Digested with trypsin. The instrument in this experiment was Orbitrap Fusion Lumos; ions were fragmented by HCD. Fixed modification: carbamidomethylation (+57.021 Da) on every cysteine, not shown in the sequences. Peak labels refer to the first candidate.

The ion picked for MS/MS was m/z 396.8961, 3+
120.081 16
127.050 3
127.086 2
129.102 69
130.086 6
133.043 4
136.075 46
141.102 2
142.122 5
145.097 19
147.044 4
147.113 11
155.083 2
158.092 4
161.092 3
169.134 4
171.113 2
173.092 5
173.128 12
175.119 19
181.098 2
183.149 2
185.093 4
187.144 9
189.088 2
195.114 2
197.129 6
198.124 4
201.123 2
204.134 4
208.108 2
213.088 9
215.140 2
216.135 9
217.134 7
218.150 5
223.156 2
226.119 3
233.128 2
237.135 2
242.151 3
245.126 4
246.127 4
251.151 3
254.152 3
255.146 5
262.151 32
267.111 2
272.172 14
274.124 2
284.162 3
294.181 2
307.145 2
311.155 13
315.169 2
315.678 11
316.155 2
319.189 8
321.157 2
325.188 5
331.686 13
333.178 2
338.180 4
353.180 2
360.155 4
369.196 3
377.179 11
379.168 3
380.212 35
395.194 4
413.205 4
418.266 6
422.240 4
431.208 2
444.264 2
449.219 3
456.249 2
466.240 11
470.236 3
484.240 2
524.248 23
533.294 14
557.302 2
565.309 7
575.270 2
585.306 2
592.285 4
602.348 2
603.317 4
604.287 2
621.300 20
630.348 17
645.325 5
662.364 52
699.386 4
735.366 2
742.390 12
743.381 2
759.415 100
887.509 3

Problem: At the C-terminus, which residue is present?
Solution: Residue: arginine (R).

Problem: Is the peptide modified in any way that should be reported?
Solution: No, there is none to report.

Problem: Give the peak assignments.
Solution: 175.119 is y1 | 338.180 is y2 | 466.240 is y3 | 565.309 is y4 | 662.364 is y5 | 331.686 is y5^2+ | 759.415 is y6 | 380.212 is y6^2+ | 887.509 is y7 | 444.264 is y7^2+ | 215.140 is b2 | 158.092 is y1-17 | 321.157 is y2-17 | 449.219 is y3-17 | 742.390 is y6-17 | 197.129 is b2-18 | 284.162 is b3-18 | 187.144 is a2 | 161.092 is int. TS-28 | 189.088 is int. TS | 195.114 is int. PP | 198.124 is int. SK-18 | 216.135 is int. SK | 294.181 is int. PPV | 325.188 is int. PVQ | 422.240 is int. PPVQ | 585.306 is int. PPVQY | 136.075 is imm Y

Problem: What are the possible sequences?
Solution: ITSKPPVQYR
Match probability: 99%

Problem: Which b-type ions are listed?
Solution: b2.

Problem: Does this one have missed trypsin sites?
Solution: None present.

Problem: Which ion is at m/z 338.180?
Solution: It is y2 at m/z 338.180: the last 2 residues (YR), charge 1+.

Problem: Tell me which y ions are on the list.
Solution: y1, y2, y3, y4, y5, y6 and y7.